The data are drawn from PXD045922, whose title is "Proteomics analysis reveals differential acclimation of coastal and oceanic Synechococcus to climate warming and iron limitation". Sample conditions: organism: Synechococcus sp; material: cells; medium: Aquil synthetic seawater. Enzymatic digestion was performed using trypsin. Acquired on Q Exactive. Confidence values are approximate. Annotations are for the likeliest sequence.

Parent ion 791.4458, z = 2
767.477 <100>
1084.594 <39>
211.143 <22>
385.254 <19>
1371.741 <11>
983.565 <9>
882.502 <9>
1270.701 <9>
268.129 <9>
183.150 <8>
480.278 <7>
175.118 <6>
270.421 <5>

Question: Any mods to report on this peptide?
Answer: The answer is no.

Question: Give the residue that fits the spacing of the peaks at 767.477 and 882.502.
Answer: Observed difference: 115.025. Matching residue: aspartate (D). Residue mass: 115.027.

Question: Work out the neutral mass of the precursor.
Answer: 1580.877 Da, calculated as (m/z − 1.00728) × 2.

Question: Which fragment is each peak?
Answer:
175.118,y1
385.254,y3
767.477,y7
882.502,y8
1084.594,y10
1270.701,y12
1371.741,y13
211.143,b2
480.278,b5-18
183.150,a2

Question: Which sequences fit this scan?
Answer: LPTSVTTDPSVVPLR
Certainty: near certain, 99%